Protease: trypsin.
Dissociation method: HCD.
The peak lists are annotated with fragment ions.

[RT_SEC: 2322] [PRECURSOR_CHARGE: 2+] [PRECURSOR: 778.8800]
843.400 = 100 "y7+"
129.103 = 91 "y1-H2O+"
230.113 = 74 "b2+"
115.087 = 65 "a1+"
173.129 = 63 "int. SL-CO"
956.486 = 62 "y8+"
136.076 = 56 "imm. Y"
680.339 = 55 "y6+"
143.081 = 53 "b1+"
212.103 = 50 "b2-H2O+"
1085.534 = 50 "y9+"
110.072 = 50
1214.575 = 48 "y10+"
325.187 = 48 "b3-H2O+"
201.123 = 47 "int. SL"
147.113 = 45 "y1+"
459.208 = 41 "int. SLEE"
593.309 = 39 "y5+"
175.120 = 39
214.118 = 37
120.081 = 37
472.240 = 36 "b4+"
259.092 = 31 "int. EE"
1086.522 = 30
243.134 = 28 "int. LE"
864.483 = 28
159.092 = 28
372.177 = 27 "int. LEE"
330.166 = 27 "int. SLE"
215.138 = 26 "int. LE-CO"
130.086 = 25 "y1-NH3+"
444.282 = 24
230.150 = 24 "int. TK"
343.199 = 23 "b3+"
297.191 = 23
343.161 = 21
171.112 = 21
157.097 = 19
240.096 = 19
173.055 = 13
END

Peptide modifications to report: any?
Yes. Reportable: carbamylation on the N-terminus and carbamidomethylation on C10.

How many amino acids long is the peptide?
Its length is 13 residues.

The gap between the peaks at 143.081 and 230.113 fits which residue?
The residue matching the gap of 87.032 is serine (S), residue mass 87.032.

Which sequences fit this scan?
{"[Carbamyl]-VSLEEIYSGC[Carbamidomethyl]TKK": 0.90}